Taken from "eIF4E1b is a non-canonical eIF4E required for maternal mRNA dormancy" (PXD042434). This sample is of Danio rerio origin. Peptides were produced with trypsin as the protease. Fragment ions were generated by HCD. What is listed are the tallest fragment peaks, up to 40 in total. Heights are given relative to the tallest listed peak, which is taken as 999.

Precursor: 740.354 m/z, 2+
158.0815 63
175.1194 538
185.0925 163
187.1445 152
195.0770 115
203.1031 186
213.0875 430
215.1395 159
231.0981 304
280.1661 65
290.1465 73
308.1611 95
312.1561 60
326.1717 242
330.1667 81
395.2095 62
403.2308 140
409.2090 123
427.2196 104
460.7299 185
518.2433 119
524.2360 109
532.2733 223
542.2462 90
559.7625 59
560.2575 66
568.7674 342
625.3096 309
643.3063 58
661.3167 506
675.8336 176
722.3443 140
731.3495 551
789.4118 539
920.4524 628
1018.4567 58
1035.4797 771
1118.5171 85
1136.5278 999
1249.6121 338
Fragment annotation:
- y1 +R, 175.1194
- y2 +D, 290.1465
- y3 +L, 403.2308
- y4 +E, 532.2733
- y5 +E, 661.3167
- y6 +K, 789.4118
- y6 2+, 395.2095
- y7 +M, 920.4524
- y7 2+, 460.7299
- y8 +D, 1035.4797
- y8 2+, 518.2433
- y9 +T, 1136.5278
- y9 2+, 568.7674
- y10 +L, 1249.6121
- y10 2+, 625.3096
- y11 2+ +T, 675.8336
- b2 +ET, 231.0981
- b5 +LTD, 560.2575
- y5-H2O, 643.3063
- y8-NH3, 1018.4567
- y9-H2O, 1118.5171
- y9-H2O 2+, 559.7625
- b2-H2O, 213.0875
- b3-H2O, 326.1717
- b4-H2O, 427.2196
- b5-H2O, 542.2462
- a2, 203.1031
- p-H2O 2+, 731.3495
- int TL-CO, 187.1445
- int TL, 215.1395
- int LTD-H2O, 312.1561
- int LTD, 330.1667
Top hit: ETLTDMKEELDR (99%)
Mods: none; Chemical formula: C60H102N16O25S; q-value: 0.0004; Observed mass: 1478.693 Da